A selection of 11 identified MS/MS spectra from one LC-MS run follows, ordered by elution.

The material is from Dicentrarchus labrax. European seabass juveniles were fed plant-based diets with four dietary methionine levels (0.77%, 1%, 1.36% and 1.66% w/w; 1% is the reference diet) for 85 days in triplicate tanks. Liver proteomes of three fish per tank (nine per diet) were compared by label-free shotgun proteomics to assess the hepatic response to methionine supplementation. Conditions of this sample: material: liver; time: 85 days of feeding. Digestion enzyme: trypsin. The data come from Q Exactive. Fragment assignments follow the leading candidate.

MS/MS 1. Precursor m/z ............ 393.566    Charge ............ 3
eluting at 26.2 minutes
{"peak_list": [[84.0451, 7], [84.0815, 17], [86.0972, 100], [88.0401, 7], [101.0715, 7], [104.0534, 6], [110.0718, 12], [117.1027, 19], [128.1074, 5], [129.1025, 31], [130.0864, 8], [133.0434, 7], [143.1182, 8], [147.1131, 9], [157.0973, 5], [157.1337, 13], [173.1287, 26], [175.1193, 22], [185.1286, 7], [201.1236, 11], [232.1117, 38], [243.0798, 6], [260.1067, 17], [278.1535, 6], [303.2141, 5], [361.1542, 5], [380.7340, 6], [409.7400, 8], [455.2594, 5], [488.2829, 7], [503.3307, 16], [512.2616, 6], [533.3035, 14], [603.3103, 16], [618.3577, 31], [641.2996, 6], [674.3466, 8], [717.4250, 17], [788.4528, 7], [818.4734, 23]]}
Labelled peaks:
mz,ion
147.1131,y1 +K
278.1535,y2 +M
512.2616,y4 +PH
455.2594,y7(2+) +QLR
533.3035,y9(2+) +GV
129.1025,y1-H2O
130.0864,y1-NH3
143.1182,a2
84.0451,immonium Q-NH3
84.0815,immonium K-NH3
86.0972,immonium L/I
101.0715,immonium Q
104.0534,immonium M
110.0718,immonium H
Best hit: LGVQLRPHMK - confident
Modified residues: none | Calculated mass: 1177.6754 Da | Source protein: D-serine dehydratase-like domain-containing protein (A0A8C4NYK0) | Location: 37-46

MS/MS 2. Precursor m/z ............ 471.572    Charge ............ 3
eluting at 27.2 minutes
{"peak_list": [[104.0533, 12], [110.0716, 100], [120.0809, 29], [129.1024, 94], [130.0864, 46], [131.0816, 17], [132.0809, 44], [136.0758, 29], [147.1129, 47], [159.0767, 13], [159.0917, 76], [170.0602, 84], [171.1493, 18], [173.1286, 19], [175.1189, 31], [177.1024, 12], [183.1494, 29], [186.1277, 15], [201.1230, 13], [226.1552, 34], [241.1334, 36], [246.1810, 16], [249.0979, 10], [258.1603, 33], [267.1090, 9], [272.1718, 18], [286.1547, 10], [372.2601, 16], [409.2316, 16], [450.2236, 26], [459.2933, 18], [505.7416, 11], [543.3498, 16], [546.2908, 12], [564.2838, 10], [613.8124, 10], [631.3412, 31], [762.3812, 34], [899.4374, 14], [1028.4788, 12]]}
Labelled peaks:
mz,ion
147.1129,y1 +K
372.2601,y3 +PK
459.2933,y4 +S
631.3412,y6 +GD
762.3812,y7 +M
899.4374,y8 +H
450.2236,y8(2+)
1028.4788,y9 +E
564.2838,y10(2+) +V
613.8124,y11(2+) +V
286.1547,b2 +WV
129.1024,y1-H2O
130.0864,y1-NH3
505.7416,y9-H2O(2+)
258.1603,a2
226.1552,int. PK
249.0979,int. EH-H2O
267.1090,int. EH
104.0533,immonium M
110.0716,immonium H
159.0917,immonium W
Best hit: WVVEHMGDSPKK - confident
Modified residues: none | Calculated mass: 1411.6918 Da | Source protein: DEP domain-containing protein (zgc:152951, A0A8C4DD34) | Location: 455-466

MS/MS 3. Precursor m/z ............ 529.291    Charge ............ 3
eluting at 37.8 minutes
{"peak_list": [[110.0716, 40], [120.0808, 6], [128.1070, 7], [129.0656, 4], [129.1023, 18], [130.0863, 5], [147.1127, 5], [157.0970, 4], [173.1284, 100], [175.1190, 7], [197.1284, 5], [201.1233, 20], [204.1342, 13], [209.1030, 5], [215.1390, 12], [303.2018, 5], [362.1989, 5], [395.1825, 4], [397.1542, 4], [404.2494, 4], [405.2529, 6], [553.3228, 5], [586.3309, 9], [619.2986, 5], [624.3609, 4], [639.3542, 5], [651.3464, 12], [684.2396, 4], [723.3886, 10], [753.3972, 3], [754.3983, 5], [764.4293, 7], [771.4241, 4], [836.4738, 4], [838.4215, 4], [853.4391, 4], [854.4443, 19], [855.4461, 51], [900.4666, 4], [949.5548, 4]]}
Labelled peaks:
mz,ion
147.1127,y1 +K
586.3309,y5
723.3886,y6 +H
362.1989,y6(2+)
836.4738,y7 +I
949.5548,y8 +I
129.1023,y1-H2O
130.0863,y1-NH3
619.2986,b5-H2O
215.1390,a2
395.1825,int. AHW
110.0716,immonium H
Best hit: ELAHWIIHGRPEK - fairly confident
Modified residues: none | Calculated mass: 1584.8525 Da | Source protein: Sarcosine dehydrogenase, mitochondrial (sardh, A0A8C4NZ72) | Location: 420-432

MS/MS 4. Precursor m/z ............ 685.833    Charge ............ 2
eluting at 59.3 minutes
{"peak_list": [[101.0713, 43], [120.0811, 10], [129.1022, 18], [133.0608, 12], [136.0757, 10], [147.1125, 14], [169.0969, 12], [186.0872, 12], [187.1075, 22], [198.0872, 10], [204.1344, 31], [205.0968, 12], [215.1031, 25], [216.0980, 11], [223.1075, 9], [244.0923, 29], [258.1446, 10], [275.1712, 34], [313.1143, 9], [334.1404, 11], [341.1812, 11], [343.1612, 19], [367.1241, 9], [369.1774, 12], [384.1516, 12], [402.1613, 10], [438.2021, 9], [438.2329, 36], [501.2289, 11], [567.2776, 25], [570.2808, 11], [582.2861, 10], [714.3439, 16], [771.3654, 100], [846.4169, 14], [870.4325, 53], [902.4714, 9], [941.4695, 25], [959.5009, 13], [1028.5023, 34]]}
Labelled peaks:
mz,ion
147.1125,y1 +K
204.1344,y2 +G
275.1712,y3 +A
438.2329,y4 +Y
567.2776,y5 +E
714.3439,y6 +F
771.3654,y7 +G
870.4325,y8 +V
941.4695,y9 +A
1028.5023,y10 +S
215.1031,b2 +VD
343.1612,b3 +Q
501.2289,b5 +SA
129.1022,y1-H2O
258.1446,y3-NH3
582.2861,b6-H2O
187.1075,a2
198.0872,int. QS-H2O
205.0968,int. GF
216.0980,int. QS
244.0923,int. DQ
334.1404,int. GFE
402.1613,int. DQSA
101.0713,immonium Q
120.0811,immonium F
136.0757,immonium Y
Best hit: VDQSAVGFEYAGK - confident
Modified residues: none | Calculated mass: 1369.6514 Da | Source protein: SH3 domain-containing protein (LOC127351335, A0A8C4H0P8) | Location: 131-143

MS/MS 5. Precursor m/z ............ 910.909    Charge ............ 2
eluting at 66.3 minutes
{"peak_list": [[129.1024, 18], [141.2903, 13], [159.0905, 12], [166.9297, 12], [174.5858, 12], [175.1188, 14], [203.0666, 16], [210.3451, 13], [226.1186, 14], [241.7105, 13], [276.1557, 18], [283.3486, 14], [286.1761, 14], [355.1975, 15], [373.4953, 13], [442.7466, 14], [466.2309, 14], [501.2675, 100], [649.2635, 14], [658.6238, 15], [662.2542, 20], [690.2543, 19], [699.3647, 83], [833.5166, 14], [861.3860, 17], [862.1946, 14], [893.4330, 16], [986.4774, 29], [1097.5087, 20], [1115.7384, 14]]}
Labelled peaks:
mz,ion
276.1557,y2 +EK
501.2675,y4 +PQ
699.3647,y6 +PT
986.4774,y9 +ATD
203.0666,b2 +SD
129.1024,y1-H2O
1097.5087,y10-NH3
690.2543,b6-NH3
226.1186,int. PQ
159.0905,immonium W
Best hit: SDFNGWQATDPTPQEK - fairly confident
Modified residues: none | Calculated mass: 1819.8013 Da

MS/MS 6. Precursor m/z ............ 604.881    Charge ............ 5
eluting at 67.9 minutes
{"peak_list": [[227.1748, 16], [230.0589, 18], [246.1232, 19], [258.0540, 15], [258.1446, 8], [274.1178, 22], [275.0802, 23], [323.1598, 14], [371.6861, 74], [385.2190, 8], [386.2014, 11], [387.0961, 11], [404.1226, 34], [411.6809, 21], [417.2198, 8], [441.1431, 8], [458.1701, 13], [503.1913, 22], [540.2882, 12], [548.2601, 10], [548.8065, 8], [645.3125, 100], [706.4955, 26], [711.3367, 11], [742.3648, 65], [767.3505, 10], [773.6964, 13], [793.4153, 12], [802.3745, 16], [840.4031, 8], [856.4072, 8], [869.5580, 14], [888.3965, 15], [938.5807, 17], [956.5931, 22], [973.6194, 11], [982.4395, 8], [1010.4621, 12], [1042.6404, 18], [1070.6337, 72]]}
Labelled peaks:
mz,ion
540.2882,y4
767.3505,y12(2+)
888.3965,y14(2+) +NQ
711.3367,y17(3+) +LDK
802.3745,y19(3+) +SW
275.0802,b2 +C[Carbamidomethyl]N
404.1226,b3 +E
503.1913,b4 +V
258.1446,y2-NH3
385.2190,y3-H2O
386.2014,y3-NH3
258.0540,b2-NH3
387.0961,b3-NH3
Best hit: C[Carbamidomethyl]NEVISWLDKNQTAERDEYEHQQK - fairly confident
Modified residues: carbamidomethylation on C1 | Calculated mass: 3019.3730 Da
Likely also present: ILIRPIYSNPPMNGAR (3+, m/z 604.67): b2 227.1748, y4 417.2198, y5 548.2601, y6 645.3125, b6 706.4955, y7 742.3648, y8 856.4072, b7 869.5580, b8 956.5931, b9 1070.6337

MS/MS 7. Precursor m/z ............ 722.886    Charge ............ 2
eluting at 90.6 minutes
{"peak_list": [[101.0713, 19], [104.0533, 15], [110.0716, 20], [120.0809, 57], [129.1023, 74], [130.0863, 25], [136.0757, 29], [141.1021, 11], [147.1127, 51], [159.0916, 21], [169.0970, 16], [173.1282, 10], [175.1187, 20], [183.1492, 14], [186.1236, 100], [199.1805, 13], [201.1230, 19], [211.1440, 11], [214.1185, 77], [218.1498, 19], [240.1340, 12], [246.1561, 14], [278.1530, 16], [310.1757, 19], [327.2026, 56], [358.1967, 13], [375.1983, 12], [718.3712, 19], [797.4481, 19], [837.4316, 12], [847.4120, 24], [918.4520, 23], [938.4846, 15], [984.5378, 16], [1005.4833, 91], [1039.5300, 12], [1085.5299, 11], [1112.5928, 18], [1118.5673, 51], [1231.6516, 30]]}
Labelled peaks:
mz,ion
175.1187,y1 +R
246.1561,y2 +A
375.1983,y3 +E
718.3712,y6 +TLE
847.4120,y7 +E
918.4520,y8 +A
1005.4833,y9 +S
1118.5673,y10 +L
1231.6516,y11 +L
214.1185,b2 +NV
327.2026,b3 +L
310.1757,b3-NH3
186.1236,a2
173.1282,int. LS-CO
201.1230,int. LS
Best hit: NVLLSAETLEEAR - confident
Modified residues: none | Calculated mass: 1443.7569 Da | Source protein: Sidoreflexin (sfxn3, A0A8P4FZ04) | Location: 50-62

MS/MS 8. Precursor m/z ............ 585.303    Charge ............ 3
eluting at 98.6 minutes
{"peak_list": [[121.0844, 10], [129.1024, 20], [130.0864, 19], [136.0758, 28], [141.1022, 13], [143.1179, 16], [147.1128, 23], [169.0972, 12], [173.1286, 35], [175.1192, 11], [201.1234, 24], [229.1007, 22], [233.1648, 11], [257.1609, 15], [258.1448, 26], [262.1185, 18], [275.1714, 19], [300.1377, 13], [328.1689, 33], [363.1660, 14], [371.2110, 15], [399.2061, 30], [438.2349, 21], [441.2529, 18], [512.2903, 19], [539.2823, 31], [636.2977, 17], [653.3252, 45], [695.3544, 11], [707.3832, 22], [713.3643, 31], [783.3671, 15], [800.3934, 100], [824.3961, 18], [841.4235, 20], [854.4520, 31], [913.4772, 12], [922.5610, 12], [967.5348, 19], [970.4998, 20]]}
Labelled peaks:
mz,ion
147.1128,y1 +K
275.1714,y2 +Q
438.2349,y3 +Y
539.2823,y4 +T
653.3252,y5 +N
800.3934,y6 +F
913.4772,y7 +I
970.4998,y8 +G
169.0972,b2 +AP
300.1377,b3 +M
399.2061,b4 +V
512.2903,b5 +I
713.3643,b7 +SN
841.4235,b9 +AG
129.1024,y1-H2O
130.0864,y1-NH3
257.1609,y2-H2O
258.1448,y2-NH3
636.2977,y5-NH3
783.3671,y6-NH3
695.3544,b7-H2O
824.3961,b9-NH3
141.1022,a2
371.2110,a4
173.1286,int. IS-CO
201.1234,int. IS
229.1007,int. PM
262.1185,int. FN
328.1689,int. PMV
363.1660,int. FNT
441.2529,int. PMVI
136.0758,immonium Y
Best hit: APMVISNAGIFNTYQK - confident
Modified residues: none | Calculated mass: 1752.8869 Da | Source protein: All-trans-retinol 13,14-reductase (retsat.2, A0A8C4HDT6) | Location: 307-322

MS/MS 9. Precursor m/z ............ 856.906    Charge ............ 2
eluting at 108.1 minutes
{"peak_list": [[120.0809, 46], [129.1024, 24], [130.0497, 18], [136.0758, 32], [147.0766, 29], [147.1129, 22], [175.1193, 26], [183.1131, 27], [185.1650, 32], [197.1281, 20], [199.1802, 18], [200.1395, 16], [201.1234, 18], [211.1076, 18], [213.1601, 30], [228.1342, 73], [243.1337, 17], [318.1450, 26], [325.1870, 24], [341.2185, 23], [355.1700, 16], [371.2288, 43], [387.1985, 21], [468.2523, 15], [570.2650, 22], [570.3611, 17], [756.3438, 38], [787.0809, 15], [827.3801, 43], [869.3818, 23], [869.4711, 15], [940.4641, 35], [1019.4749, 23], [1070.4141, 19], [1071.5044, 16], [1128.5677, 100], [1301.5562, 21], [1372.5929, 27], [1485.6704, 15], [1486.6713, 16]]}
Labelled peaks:
mz,ion
175.1193,y1 +R
570.2650,y4 +EHE
756.3438,y5 +W
827.3801,y6 +A
940.4641,y7 +L
1071.5044,y8 +M
1301.5562,y10 +DD
1372.5929,y11 +A
1485.6704,y12 +L
228.1342,b2 +IN
341.2185,b3 +L
211.1076,b2-NH3
200.1395,a2
1486.6713,y12 13C
Best hit: INLADDMLAWEHER - confident
Modified residues: none | Calculated mass: 1711.7988 Da | Source protein: BOS complex subunit NCLN (ncln, A0A8P4GIH9) | Location: 358-371

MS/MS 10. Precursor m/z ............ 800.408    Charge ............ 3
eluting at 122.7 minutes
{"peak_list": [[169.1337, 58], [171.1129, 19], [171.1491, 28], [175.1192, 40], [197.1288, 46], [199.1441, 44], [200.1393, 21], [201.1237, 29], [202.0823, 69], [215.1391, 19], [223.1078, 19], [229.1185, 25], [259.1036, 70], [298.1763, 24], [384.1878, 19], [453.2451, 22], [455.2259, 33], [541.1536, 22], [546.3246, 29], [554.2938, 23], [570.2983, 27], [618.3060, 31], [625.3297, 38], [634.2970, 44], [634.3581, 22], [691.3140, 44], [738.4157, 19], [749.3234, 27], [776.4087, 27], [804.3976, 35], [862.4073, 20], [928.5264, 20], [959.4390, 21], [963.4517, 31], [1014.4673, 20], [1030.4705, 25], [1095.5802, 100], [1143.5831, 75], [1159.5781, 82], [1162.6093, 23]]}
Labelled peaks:
mz,ion
175.1192,y1 +R
634.2970,y5
749.3234,y6 +D
862.4073,y7 +L
963.4517,y8 +T
1159.5781,y10 +PV
202.0823,b2 +NS
259.1036,b3 +G
1014.4673,b12
570.2983,y5-CH4SO
1095.5802,y10-CH4SO
298.1763,int. PVT
384.1878,int. PSGAA
455.2259,int. PSGAAA
Best hit: NSGMPSGAAAVAILPVTLDTPM[Oxidation]NR - fairly confident
Modified residues: oxidation on M22 | Calculated mass: 2398.1985 Da | Source protein: Dihydropteridine reductase (A0A8C4FEM5) | Location: 162-185

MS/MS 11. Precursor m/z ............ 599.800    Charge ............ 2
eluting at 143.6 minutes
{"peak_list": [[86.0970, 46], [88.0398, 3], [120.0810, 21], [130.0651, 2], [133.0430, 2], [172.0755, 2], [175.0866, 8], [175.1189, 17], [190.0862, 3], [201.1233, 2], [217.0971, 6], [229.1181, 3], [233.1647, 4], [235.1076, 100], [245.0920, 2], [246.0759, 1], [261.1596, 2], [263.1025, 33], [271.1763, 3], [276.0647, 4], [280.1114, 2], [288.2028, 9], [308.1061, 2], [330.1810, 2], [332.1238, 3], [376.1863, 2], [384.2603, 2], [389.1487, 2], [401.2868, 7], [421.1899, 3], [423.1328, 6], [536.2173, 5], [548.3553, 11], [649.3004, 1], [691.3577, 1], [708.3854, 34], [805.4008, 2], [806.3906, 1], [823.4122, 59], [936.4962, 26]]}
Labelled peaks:
mz,ion
175.1189,y1 +R
288.2028,y2 +I
401.2868,y3 +L
548.3553,y4 +F
708.3854,y5 +C[Carbamidomethyl]
823.4122,y6 +D
936.4962,y7 +I
263.1025,b2 +DF
376.1863,b3 +I
271.1763,y2-NH3
384.2603,y3-NH3
691.3577,y5-NH3
805.4008,y6-H2O
806.3906,y6-NH3
245.0920,b2-H2O
88.0398,a1
235.1076,a2
201.1233,int. ID-CO
229.1181,int. ID
233.1647,int. FI-CO
261.1596,int. FI
276.0647,int. DC[Carbamidomethyl]
280.1114,int. C[Carbamidomethyl]F-CO
308.1061,int. C[Carbamidomethyl]F
389.1487,int. IDC[Carbamidomethyl]
421.1899,int. C[Carbamidomethyl]FL
423.1328,int. DC[Carbamidomethyl]F
536.2173,int. FIDC[Carbamidomethyl]
86.0970,immonium L/I
120.0810,immonium F
133.0430,immonium C(cam)
Best hit: DFIDC[Carbamidomethyl]FLIR - confident
Modified residues: carbamidomethylation on C5 | Calculated mass: 1197.5852 Da | Source protein: Cytochrome P450 2G1 (LOC127363091, A0A8C4ENN1) | Location: 264-272